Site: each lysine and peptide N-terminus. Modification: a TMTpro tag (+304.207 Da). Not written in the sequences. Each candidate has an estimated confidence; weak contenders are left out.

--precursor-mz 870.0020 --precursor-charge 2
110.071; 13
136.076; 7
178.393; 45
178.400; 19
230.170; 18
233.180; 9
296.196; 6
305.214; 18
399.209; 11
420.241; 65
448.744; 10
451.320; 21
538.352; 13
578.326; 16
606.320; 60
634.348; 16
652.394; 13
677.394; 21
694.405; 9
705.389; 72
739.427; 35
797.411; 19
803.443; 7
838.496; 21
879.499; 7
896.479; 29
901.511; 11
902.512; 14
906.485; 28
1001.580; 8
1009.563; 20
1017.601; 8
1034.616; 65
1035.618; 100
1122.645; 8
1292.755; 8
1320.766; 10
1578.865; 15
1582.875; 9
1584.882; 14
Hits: {"DWVPVVSNSK": "99%"}
Mods: only the fixed ones | Error: -0.9 ppm | Matched intensity: 49% | Bonds covered: 8 of 9 | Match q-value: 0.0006 | Species: Saccharomyces cerevisiae | Neutral mass: 1737.989 Da | Residues whose order the peaks leave open: P4-V5
Matched peaks: 296.196 int. VPV, 305.214 intact tag, 420.241 b1, 451.320 y1, 538.352 y2, 578.326 a2, 606.320 b2, 652.394 y3, 677.394 a3, 705.389 b3, 739.427 y4, 838.496 y5, 901.511 b5, 1034.616 y7

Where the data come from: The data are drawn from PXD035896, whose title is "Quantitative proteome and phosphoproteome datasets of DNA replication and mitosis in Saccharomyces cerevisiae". Sampled organism(s): Saccharomyces cerevisiae. Cleavage enzyme: trypsin. Fragmentation method: HCD.